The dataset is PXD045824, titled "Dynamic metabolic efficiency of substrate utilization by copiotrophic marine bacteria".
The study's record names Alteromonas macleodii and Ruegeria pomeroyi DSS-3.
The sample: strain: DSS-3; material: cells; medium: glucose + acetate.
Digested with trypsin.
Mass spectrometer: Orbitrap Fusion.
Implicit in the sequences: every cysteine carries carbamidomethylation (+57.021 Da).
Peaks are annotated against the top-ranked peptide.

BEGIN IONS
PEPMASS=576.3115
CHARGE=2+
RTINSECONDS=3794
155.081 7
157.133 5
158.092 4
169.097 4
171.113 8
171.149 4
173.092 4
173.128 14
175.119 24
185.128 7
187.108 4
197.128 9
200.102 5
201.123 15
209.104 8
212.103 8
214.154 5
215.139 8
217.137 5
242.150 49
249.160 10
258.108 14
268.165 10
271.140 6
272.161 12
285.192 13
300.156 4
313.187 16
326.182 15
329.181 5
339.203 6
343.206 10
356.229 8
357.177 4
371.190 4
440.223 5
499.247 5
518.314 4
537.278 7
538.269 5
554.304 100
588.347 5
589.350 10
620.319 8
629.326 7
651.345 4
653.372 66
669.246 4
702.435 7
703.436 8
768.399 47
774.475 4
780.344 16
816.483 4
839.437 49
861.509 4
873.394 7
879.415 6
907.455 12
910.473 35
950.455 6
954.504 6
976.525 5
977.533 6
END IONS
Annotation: 157.133 int. LA-CO, 158.092 y1-NH3, 169.097 int. PA, 171.113 int. GL, 175.119 y1, 185.128 int. LA, 197.128 int. VP, 212.103 int. PN, 214.154 a3, 242.150 b3, 258.108 int. AAD, 285.192 a4, 313.187 b4, 326.182 y3-NH3, 343.206 y3, 357.177 int. AADV, 371.190 int. LAAD, 440.223 y4-NH3, 499.247 b6, 537.278 y5-NH3, 554.304 y5, 653.372 y6, 768.399 y7, 839.437 y8, 910.473 y9
Match: AGLAADVPNPAR
ID confidence: 0.99
Modifications: none
Monoisotopic mass: 1150.6095 Da
Mass error: -0.9 ppm
Intensity explained: 65%
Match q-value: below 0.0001
From protein: 3-hydroxyacyl-CoA dehydrogenase, type II (SPO2487, Q5LQK2)
Order not fixed by the main ion series: A1-L3, P8-N9, P10-A11